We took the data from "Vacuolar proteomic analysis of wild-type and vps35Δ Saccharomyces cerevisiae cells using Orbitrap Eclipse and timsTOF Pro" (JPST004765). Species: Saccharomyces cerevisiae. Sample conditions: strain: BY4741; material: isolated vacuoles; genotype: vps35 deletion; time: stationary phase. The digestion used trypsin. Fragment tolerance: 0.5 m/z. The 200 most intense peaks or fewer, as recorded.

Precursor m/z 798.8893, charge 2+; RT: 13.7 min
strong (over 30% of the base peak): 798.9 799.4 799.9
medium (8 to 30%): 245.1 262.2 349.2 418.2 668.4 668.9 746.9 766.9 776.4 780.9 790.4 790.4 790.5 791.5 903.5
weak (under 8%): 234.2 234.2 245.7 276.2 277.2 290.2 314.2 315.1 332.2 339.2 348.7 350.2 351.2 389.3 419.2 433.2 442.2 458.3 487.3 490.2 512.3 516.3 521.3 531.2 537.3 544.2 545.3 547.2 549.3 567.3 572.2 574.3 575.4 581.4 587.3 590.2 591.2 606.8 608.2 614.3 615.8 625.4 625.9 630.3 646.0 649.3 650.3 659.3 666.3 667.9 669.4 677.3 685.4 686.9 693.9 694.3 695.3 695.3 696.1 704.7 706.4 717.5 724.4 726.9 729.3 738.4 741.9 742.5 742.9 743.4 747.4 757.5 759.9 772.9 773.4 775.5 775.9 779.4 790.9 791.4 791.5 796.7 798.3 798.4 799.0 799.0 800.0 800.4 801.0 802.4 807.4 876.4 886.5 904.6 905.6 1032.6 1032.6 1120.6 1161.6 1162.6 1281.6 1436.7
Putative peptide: NFSSEELSQK[+58.0055]LEK
Match confidence: favoured, 75%
Neutral mass: 1595.764 Da
Fragment ions: 234.2 a2 | 245.1 b2-NH3 | 262.2 b2 | 276.2 y2 | 332.2 b3-NH3 | 349.2 b3 | 389.3 y3 | 418.2 b4-H2O | 537.3 a5 | 547.2 b5-H2O | 572.2 y9-H2O^2 | 575.4 y4 | 581.4 y9^2 | 666.3 a6 | 668.4 y11^2 | 677.3 b6-NH3 | 685.4 y5-H2O | 694.3 b6 | 695.3 b6 isotope | 741.9 y12^2 | 790.5 y6 | 807.4 b7 | 876.4 b8-H2O | 886.5 y7-NH3 | 903.5 y7 | 904.6 y7 isotope | 1032.6 y8 | 1161.6 y9 | 1162.6 y9 isotope